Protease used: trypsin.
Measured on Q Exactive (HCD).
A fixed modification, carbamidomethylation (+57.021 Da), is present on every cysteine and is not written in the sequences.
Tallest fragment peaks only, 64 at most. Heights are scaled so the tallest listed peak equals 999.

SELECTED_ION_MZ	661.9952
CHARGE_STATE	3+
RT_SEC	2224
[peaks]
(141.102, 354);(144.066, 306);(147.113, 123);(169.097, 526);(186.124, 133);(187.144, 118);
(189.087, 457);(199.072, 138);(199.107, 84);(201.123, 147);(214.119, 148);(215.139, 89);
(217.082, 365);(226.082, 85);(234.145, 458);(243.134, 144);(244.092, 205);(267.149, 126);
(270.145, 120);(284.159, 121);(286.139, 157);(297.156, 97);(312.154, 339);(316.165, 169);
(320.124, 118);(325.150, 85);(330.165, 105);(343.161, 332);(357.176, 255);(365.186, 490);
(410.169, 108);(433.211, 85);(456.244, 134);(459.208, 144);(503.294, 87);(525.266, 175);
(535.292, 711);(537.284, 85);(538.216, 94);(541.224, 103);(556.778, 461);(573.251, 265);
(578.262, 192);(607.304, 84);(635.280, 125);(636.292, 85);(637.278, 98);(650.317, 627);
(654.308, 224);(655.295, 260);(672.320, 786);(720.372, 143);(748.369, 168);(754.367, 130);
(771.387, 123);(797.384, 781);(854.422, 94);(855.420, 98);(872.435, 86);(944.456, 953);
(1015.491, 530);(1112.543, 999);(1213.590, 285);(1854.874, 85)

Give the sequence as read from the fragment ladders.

In neutral form, the 3+ precursor at m/z 661.9952 has a mass of 1982.964 Da.

For the y series, read from the C-terminus and start from water plus a proton (19.018):
y1 147.113: +128.095 = K
y2 234.145: +87.032 = S
y3 365.186: +131.041 = M
y5 535.292: +170.106 = tentatively A + V, or G + L/I, order unknown
y6 650.317: +115.025 = D
y7 797.384: +147.067 = F
y8 944.456: +147.072 = F
y9 1015.491: +71.035 = A
y10 1112.543: +97.052 = P
y11 1213.590: +101.047 = T
Delta mass, final y ion to intact peptide (MH+): 770.38 = a stretch of undetermined residues

b ladder (N-terminus first), start = proton (1.007):
b2 217.082: +216.075 = tentatively D + T, or E + S, order unknown
b3 330.165: +113.083 = L/I
b4 459.208: +129.043 = E
b5 573.251: +114.043 = N
b6 672.320: +99.069 = V
b7 771.387: +99.067 = V
b8 872.435: +101.048 = T

From these steps alone: [216.075 Da]LENVVTPAFFD[170.106 Da]MSK. Any L could be I.

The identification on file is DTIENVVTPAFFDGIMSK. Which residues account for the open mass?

DT accounts for the 216.075 gap (calc. 216.075).
GI accounts for the 170.106 gap (calc. 170.106).
Total: 1982.966 Da calculated, 1982.964 Da from the precursor.

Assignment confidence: firm, 99%
Explained peaks:
141.102	int(PA-CO)
147.113	y1
169.097	int(PA)
186.124	int(NV-CO)
187.144	int(TI-CO)
189.087	a2
199.072	b2-H2O
199.107	int(TP)
201.123	int(VT)
214.119	int(NV)
215.139	int(TI)
217.082	b2
226.082	int(EN-H2O)
234.145	y2
243.134	int(IE)
244.092	int(EN)
270.145	int(TPA)
286.139	int(DGI)
312.154	b3-H2O
316.165	int(PAF)
320.124	int(FDG)
325.150	int(ENV-H2O)
330.165	b3
343.161	int(ENV)
357.176	int(IEN)
365.186	y3
410.169	int(FFD)
433.211	int(FDGI)
456.244	int(IENV)
459.208	b4
535.292	y5
556.778	y10²⁺
573.251	b5
578.262	int(PAFFD)
607.304	y11²⁺
635.280	int(PAFFDG)
650.317	y6
654.308	b6-H2O
655.295	b6-NH3
672.320	b6
754.367	b7-NH3
771.387	b7
797.384	y7
854.422	b8-H2O
855.420	b8-H2O M+1
872.435	b8
944.456	y8
1015.491	y9
1112.543	y10
1213.590	y11